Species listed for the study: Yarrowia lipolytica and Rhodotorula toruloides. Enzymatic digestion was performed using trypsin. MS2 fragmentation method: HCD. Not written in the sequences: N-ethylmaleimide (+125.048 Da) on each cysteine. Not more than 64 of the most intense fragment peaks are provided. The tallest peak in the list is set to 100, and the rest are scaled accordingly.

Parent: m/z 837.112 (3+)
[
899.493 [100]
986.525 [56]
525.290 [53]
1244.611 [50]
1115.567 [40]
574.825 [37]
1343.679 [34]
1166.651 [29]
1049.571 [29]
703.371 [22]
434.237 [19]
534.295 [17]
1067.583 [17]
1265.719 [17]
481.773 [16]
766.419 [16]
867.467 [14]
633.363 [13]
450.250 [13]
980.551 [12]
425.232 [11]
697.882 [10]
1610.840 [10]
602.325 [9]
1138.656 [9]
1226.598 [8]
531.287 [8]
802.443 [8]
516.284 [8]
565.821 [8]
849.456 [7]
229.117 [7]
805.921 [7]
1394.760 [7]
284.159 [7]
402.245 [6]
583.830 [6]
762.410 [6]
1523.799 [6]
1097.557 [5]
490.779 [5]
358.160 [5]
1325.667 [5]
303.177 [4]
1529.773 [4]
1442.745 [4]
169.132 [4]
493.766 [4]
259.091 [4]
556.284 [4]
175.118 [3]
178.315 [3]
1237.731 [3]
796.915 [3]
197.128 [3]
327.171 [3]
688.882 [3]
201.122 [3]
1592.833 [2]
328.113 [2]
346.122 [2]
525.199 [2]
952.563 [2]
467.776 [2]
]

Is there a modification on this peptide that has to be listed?
The answer is no.

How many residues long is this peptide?
A total of 24 residues.

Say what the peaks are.
175.12 y1; 303.18 y2; 402.25 y3; 531.29 y4; 602.33 y5; 703.37 y6; 802.44 y7; 899.49 y8; 450.25 y8++; 986.53 y9; 493.77 y9++; 1115.57 y10; 1244.61 y11; 1343.68 y12; 1442.75 y13; 1529.77 y14; 556.28 b6; 327.17 b7++; 766.42 b8; 867.47 b9; 434.24 b9++; 980.55 b10; 490.78 b10++; 1067.58 b11; 534.30 b11++; 1166.65 b12; 583.83 b12++; 1265.72 b13; 633.36 b13++; 1394.76 b14; 697.88 b14++; 1523.80 b15; 762.41 b15++; 1610.84 b16; 805.92 b16++; 1097.56 y10-H2O; 1226.60 y11-H2O; 1325.67 y12-H2O; 849.46 b9-H2O; 425.23 b9-H2O++; 481.77 b10-H2O++; 525.29 b11-H2O++; 574.83 b12-H2O++; 688.88 b14-H2O++; 1592.83 b16-H2O; 796.92 b16-H2O++; 1138.66 a12; 1237.73 a13; 169.13 internal PV-CO; 197.13 internal PV; 201.12 internal LS; 229.12 internal VE; 259.09 internal EE; 284.16 internal SPV; 328.11 internal EES-H2O; 346.12 internal EES; 358.16 internal VEE

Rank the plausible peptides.
#1 RPSASGPLTLSVVEESPVTAEVQR (confidence 98%)